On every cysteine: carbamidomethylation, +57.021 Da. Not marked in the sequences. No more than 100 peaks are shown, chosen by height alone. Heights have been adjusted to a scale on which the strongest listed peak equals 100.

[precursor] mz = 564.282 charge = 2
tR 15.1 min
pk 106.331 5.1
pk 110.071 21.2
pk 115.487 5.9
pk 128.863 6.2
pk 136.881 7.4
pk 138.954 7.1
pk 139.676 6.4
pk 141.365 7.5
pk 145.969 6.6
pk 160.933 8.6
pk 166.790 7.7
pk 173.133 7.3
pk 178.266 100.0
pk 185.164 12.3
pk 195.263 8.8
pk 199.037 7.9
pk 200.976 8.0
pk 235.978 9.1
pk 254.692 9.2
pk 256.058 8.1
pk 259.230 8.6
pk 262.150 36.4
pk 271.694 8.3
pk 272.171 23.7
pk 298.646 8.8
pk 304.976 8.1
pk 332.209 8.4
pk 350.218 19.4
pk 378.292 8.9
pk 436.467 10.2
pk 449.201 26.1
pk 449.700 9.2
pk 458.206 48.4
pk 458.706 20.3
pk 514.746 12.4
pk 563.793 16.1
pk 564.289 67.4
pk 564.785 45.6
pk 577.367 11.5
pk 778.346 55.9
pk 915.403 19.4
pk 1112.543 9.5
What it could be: {"VLHTYHDSR": "firm, 99%"}
Chemical formula: C49H74N16O15
Monoisotopic mass: 1126.5520 Da
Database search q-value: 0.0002
Precursor neutral mass: 1126.549 Da
Order not fixed by the main ion series: T4-D7, S8-R9
Peak identities:
y2: 262.15
y6: 778.35
y7: 915.40
y7 2+: 458.21
y8 2+: 514.75
b3: 350.22
y7-H2O 2+: 449.20
b3-H2O: 332.21
a2: 185.16
Imm-H: 110.07
y7-H2O 2+ M+1: 449.70
y7 2+ M+1: 458.71

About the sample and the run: The digesting enzyme was trypsin. Note that the data were acquired on Orbitrap Fusion Lumos with HCD fragmentation.